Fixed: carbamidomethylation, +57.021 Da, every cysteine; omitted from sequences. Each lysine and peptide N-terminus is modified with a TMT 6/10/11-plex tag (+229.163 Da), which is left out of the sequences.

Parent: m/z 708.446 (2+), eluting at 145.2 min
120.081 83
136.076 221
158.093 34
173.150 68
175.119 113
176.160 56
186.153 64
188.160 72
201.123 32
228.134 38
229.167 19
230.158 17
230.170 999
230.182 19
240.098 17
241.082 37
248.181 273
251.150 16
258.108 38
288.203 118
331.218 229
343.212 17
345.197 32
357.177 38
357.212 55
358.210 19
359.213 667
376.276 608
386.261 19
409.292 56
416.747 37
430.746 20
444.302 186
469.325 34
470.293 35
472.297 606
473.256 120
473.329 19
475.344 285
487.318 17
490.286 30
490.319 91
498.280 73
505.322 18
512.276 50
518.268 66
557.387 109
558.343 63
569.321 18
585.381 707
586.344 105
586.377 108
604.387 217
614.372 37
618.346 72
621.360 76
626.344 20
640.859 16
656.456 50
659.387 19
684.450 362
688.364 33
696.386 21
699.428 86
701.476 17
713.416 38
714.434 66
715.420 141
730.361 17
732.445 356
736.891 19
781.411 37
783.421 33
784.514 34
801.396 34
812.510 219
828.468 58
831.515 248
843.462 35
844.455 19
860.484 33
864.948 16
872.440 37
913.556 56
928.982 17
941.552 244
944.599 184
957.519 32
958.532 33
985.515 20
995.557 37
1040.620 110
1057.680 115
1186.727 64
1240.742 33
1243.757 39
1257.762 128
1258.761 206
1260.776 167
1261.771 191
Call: ELLVQEVK (99%)
Monoisotopic mass: 1414.8801 Da
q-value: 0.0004
Protein: Ral guanine nucleotide dissociation stimulator-like 2 (RGL2, O15211)
Residues: 399-406
Species: Homo sapiens
Precursor neutral mass: 1414.877 Da
Order not shown by the fragments: none
Identified fragments: 228.134 int(VQ), 230.170 intact tag, 240.098 int(QE-H2O), 258.108 int(QE), 331.218 a1, 357.177 int(VQE), 358.210 y4-NH3^2+, 359.213 b1, 376.276 y1, 444.302 a2, 472.297 b2, 475.344 y2, 557.387 a3, 585.381 b3, 586.377 y3-H2O, 604.387 y3, 656.456 a4, 684.450 b4, 714.434 y4-H2O, 715.420 y4-NH3, 732.445 y4, 784.514 a5, 812.510 b5, 831.515 y5, 913.556 a6, 941.552 b6, 944.599 y6, 1040.620 b7, 1057.680 y7

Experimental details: Origin (species): Homo sapiens. Proteolysis was carried out with trypsin. Setup: Q Exactive, HCD.